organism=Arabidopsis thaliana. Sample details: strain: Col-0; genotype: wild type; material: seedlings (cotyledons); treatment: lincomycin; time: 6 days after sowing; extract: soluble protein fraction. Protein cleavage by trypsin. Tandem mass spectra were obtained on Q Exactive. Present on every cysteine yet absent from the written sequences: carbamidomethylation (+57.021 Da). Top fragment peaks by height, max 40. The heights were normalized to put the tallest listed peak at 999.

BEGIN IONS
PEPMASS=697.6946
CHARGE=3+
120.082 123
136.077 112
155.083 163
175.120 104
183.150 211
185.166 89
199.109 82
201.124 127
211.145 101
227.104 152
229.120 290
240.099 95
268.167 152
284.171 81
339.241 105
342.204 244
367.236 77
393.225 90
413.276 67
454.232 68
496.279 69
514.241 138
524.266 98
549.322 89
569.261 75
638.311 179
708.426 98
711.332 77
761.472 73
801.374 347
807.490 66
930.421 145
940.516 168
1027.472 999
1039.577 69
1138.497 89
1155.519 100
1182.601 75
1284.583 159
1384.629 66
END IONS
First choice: LDLVGPIVEQPEYNMFAR
Certainty: confident
Modified residues: none
Elemental formula: C95H147N23O28S
Theoretical neutral mass: 2090.0507 Da
Backbone bonds with an ion: 12 of 17
From protein: Probable voltage-gated potassium channel subunit beta (KAB1, O23016)
Protein positions: 169-186
Species: Arabidopsis thaliana
Residues whose order the peaks leave open: L1-D2, V4-I7, F16-A17
Fragment assignments: 120.082: imm(F), 136.077: imm(Y), 155.083: internal GP, 175.120: y1, 183.150: internal PI-CO, 199.109: internal PE-CO, 201.124: a2, 211.145: internal PI, 227.104: internal PE, 229.120: b2, 268.167: internal GPI, 342.204: b3, 367.236: internal LVGP, 393.225: y3, 454.232: internal VEQP, 514.241: y8++, 524.266: y4, 569.261: y9-H2O++, 638.311: y5, 708.426: b7, 801.374: y6, 807.490: b8, 930.421: y7, 1027.472: y8, 1138.497: y9-NH3, 1155.519: y9, 1284.583: y10